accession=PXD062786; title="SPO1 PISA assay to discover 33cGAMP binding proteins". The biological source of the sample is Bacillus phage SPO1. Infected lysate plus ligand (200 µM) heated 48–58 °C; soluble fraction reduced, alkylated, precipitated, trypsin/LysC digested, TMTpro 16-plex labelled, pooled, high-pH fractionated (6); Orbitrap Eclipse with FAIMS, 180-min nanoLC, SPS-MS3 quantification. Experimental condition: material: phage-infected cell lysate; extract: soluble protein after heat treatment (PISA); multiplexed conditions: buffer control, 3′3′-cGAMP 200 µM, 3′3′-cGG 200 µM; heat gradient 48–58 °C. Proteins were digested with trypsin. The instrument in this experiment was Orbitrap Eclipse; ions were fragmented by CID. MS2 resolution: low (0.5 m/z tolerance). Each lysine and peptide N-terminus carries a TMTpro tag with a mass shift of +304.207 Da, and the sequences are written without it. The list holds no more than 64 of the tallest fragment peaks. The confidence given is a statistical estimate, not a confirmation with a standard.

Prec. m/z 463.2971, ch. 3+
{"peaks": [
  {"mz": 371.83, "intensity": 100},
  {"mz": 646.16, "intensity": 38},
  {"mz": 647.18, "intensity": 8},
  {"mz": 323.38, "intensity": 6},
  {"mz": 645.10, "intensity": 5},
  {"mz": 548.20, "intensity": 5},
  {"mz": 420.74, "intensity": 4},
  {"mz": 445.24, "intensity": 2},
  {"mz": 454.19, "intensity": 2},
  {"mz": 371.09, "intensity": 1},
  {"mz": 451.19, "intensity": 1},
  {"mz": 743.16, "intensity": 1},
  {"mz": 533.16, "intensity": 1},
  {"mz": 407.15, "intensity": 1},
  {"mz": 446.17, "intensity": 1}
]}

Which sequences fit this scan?
1) EVLPPPK: 99%

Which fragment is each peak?
y4²⁺ 371.83, b5²⁺ 420.74, y2 548.20, y3 645.10, b3 646.16, b3 13C 647.18